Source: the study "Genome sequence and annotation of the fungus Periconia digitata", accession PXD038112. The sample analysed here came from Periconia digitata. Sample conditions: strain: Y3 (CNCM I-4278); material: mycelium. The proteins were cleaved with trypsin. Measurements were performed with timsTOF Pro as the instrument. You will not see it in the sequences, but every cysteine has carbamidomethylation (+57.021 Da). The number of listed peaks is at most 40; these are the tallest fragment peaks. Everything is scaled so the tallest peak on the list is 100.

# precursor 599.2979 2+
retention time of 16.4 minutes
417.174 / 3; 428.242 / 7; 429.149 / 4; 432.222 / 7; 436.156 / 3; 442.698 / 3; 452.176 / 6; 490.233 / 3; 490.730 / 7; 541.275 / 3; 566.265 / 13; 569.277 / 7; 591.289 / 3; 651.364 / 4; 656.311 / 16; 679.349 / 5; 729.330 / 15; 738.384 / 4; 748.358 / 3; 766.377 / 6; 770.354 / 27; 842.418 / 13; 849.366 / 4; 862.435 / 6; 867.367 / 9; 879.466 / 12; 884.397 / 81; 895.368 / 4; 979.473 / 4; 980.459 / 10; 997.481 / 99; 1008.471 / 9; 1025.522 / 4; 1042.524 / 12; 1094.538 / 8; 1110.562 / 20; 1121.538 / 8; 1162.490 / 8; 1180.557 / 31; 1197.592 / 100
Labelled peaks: y3 = 432.222, y4 = 569.277, y5 = 656.311, y6 = 770.354, y7 = 884.397, y7 2+ = 442.698, y8 = 997.481, y9 = 1110.562, b4 = 428.242, b7 = 766.377, b8 = 879.466, b9 = 1042.524, y7-NH3 = 867.367, y8-H2O = 979.473, y8-NH3 = 980.459, y8-H2O 2+ = 490.233, y8-NH3 2+ = 490.730, b8-NH3 = 862.435, a7 = 738.384, precursor = 1197.592
Sequences that fit:
1. SLLNNSHLYH (99%)
Mods: none | Elemental formula: C53H80N16O16 | Monoisotopic mass: 1196.5938 Da | Mass error: -10.5 ppm | Cleavages seen: 9 of 9 | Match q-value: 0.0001 | Source protein: Dihydrolipoyl dehydrogenase (PDIGIT_LOCUS8031, A0A9W4XRK9) | Species: Periconia digitata | Cleavage: one end was not made by the enzyme | Order not shown by the fragments: none